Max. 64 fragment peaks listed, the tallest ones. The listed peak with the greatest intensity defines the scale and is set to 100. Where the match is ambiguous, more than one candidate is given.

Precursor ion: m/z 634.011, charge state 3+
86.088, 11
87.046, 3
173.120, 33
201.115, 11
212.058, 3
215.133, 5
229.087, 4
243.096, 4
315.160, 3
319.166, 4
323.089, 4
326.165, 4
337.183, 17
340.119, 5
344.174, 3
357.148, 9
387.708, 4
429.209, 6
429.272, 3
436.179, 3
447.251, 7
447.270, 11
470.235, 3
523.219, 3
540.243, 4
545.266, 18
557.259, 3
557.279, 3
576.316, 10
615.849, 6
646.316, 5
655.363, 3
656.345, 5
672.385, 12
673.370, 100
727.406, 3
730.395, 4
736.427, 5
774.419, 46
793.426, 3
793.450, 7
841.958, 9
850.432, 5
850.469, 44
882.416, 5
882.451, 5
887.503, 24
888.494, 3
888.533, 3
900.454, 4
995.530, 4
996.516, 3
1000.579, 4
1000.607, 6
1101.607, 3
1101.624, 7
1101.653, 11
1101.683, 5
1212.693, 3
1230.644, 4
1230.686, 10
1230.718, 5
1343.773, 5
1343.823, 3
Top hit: SLNNQIETLLTPEGSRK [99%]
Modified residues: none
Formula: C80H138N24O29
Calculated mass: 1899.0062 Da
Intensity explained: 63%
Bond coverage: 12 of 16
Stretches of unproven order: S1-L2, G14-K17
Interpreted peaks: y4 = 447.270, y5 = 576.316, y6 = 673.370, y6++ = 337.183, y7 = 774.419, y7++ = 387.708, y8 = 887.503, y9 = 1000.579, y10 = 1101.624, y11 = 1230.686, y11++ = 615.849, y12 = 1343.773, y12++ = 672.385, y13++ = 736.427, y14++ = 793.426, y15++ = 850.469, b4 = 429.209, b5 = 557.259, b8 = 900.454, y4-H2O++ = 215.133, y6-H2O = 655.363, y6-NH3 = 656.345, y13-H2O++ = 727.406, y15-NH3++ = 841.958, b5-NH3 = 540.243, b8-H2O = 882.416, b9-H2O = 995.530, b9-NH3 = 996.516, int(TLLT) = 429.272

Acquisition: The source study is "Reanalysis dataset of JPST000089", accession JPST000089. The sample under study is from Homo sapiens. The sample: strain: TIG-120; material: dermal fibroblast cells. Enzyme: trypsin. Recorded on TripleTOF 5600.